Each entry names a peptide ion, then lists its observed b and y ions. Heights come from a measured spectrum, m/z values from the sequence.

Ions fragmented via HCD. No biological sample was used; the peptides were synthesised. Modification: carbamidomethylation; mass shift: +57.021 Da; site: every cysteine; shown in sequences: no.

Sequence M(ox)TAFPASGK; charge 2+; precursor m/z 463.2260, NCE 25
147.113 (2%) = y1
204.134 (5%) = y2
230.132 (8%) = y5^2
249.090 (50%) = b2
291.166 (9%) = y3
303.666 (7%) = y6^2
320.127 (15%) = b3
339.184 (1%) = y7^2
362.203 (4%) = y4
459.256 (100%) = y5
467.196 (7%) = b4
606.325 (59%) = y6
635.286 (1%) = b6
677.362 (73%) = y7
778.409 (19%) = y8

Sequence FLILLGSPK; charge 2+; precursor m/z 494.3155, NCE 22
147.113 (1%) = y1
244.166 (6%) = y2
251.155 (1%) = y5^2
261.160 (100%) = b2
307.697 (1%) = y6^2
331.198 (7%) = y3
364.239 (14%) = y7^2
374.244 (28%) = b3
388.219 (26%) = y4
420.781 (3%) = y8^2
487.328 (14%) = b4
501.303 (31%) = y5
600.412 (5%) = b5
614.387 (52%) = y6
657.433 (2%) = b6
727.471 (94%) = y7
744.465 (1%) = b7
840.555 (6%) = y8

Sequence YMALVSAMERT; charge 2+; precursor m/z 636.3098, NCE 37
120.066 (14%) = y1
276.167 (12%) = y2
295.111 (74%) = b2
366.148 (65%) = b3
479.232 (4%) = b4
536.250 (6%) = y4
607.287 (17%) = y5
694.319 (99%) = y6
793.387 (85%) = y7
906.471 (39%) = y8
977.508 (100%) = y9
1108.549 (17%) = y10

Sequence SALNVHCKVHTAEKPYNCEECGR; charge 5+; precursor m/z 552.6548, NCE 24
159.076 (100%) = b2
196.589 (2%) = y3^2
232.140 (7%) = y2
272.160 (6%) = b3
392.171 (19%) = y3
405.647 (5%) = y6^2
521.214 (23%) = y4
573.795 (5%) = b10^2
584.247 (6%) = y14^3
650.256 (12%) = y5
704.003 (5%) = b18^3
713.312 (12%) = y17^3
721.295 (5%) = y11^2
747.018 (4%) = b19^3
756.814 (6%) = y12^2
758.998 (21%) = y18^3
792.021 (6%) = y19^3
807.338 (10%) = y13^2
810.287 (6%) = y6
830.035 (4%) = y20^3
924.330 (3%) = y7

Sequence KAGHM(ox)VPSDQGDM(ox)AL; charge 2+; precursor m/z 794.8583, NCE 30
132.102 (2%) = y1
200.139 (4%) = b2
203.139 (4%) = y2
257.161 (3%) = b3
350.174 (22%) = y3
394.220 (17%) = b4
465.201 (2%) = y4
470.221 (4%) = b9^2
522.223 (6%) = y5
534.251 (5%) = b10^2
541.255 (16%) = b5
620.275 (81%) = b12^2
640.324 (96%) = b6
650.281 (11%) = y6
693.792 (100%) = b13^2
729.311 (60%) = b14^2
737.376 (3%) = b7
824.408 (5%) = b8
939.435 (31%) = b9
949.393 (59%) = y9
1048.462 (7%) = y10
1067.494 (17%) = b10
1124.515 (9%) = b11
1239.542 (14%) = b12

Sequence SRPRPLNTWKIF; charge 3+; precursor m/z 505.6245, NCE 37
166.086 (25%) = y1
244.140 (8%) = b2
249.151 (1%) = b4^2
279.170 (11%) = y2
354.219 (1%) = b6^2
407.265 (3%) = y3
411.241 (4%) = b7^2
461.263 (2%) = y7^2
461.764 (22%) = b8^2
497.294 (3%) = b4
554.804 (23%) = b9^2
618.852 (100%) = b10^2
675.394 (2%) = b11^2
922.522 (1%) = b8

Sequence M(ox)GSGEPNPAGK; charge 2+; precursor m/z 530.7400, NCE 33
147.113 (8%) = y1
204.134 (19%) = y2
205.064 (64%) = b2
292.096 (11%) = b3
372.224 (51%) = y4
478.160 (13%) = b5
583.320 (100%) = y6
769.384 (40%) = y8
856.416 (28%) = y9
913.437 (34%) = y10

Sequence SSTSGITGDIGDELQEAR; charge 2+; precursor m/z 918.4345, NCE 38
175.071 (7%) = b2
175.119 (29%) = y1
246.156 (44%) = y2
276.119 (3%) = b3
375.199 (13%) = y3
420.173 (8%) = b5
503.257 (15%) = y4
533.257 (1%) = b6
616.341 (31%) = y5
634.304 (2%) = b7
745.384 (78%) = y6
806.353 (1%) = b9
860.411 (14%) = y7
917.432 (85%) = y8
1030.516 (86%) = y9
1145.543 (19%) = y10
1202.565 (68%) = y11
1303.612 (100%) = y12
1416.697 (7%) = y13
1473.718 (10%) = y14
1560.750 (5%) = y15

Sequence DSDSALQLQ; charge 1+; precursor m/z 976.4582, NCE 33
147.076 (50%) = y1
203.066 (29%) = b2
260.160 (41%) = y2
318.093 (25%) = b3
388.219 (14%) = y3
405.125 (29%) = b4
476.162 (100%) = b5
501.303 (4%) = y4
589.246 (67%) = b6
717.305 (18%) = b7
830.389 (12%) = b8

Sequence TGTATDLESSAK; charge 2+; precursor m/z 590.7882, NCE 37
147.113 (36%) = y1
159.076 (81%) = b2
218.150 (20%) = y2
260.124 (35%) = b3
305.182 (32%) = y3
331.161 (7%) = b4
392.214 (65%) = y4
521.257 (39%) = y5
634.341 (51%) = y6
749.368 (57%) = y7
850.415 (100%) = y8
921.452 (54%) = y9
1022.500 (12%) = y10
1079.521 (6%) = y11

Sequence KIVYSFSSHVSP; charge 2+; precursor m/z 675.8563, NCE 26
116.071 (19%) = y1
203.103 (25%) = y2
242.186 (7%) = b2
341.255 (7%) = b3
439.230 (3%) = y4
504.318 (5%) = b4
525.274 (37%) = b9^2
526.262 (2%) = y5
574.809 (38%) = b10^2
613.294 (2%) = y6
618.325 (100%) = b11^2
738.419 (2%) = b6
760.362 (2%) = y7
847.394 (6%) = y8
912.483 (5%) = b8
1010.458 (6%) = y9
1049.542 (10%) = b9
1109.526 (11%) = y10
1148.610 (12%) = b10
1222.610 (3%) = y11
1235.642 (3%) = b11

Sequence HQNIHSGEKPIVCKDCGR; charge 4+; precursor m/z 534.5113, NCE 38
175.119 (32%) = y1
266.125 (35%) = b2
315.659 (34%) = b5^2
380.168 (38%) = b3
392.171 (88%) = y3
398.165 (28%) = y6^2
493.252 (100%) = b4
507.198 (63%) = y4
516.255 (35%) = b9^2
552.768 (38%) = y9^2
630.311 (23%) = b5
635.293 (52%) = y5
635.302 (52%) = b16^3
753.364 (23%) = y13^2
795.324 (100%) = y6
894.392 (75%) = y7
903.407 (19%) = b8
1104.529 (83%) = y9

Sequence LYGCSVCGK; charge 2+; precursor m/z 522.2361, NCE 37
147.113 (19%) = y1
204.134 (10%) = y2
277.155 (8%) = b2
334.176 (1%) = b3
364.165 (62%) = y3
463.233 (11%) = y4
550.265 (21%) = y5
710.296 (12%) = y6
767.317 (100%) = y7
930.381 (23%) = y8

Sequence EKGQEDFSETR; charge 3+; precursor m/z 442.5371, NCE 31
175.119 (11%) = y1
246.624 (3%) = y4^2
258.145 (2%) = b2
276.167 (50%) = y2
315.166 (1%) = b3
320.158 (2%) = y5^2
377.672 (1%) = y6^2
405.209 (36%) = y3
443.225 (3%) = b4
492.241 (100%) = y4
572.267 (2%) = b5
598.781 (1%) = y10^2
639.310 (34%) = y5
687.294 (15%) = b6
754.337 (8%) = y6
834.363 (1%) = b7
883.379 (1%) = y7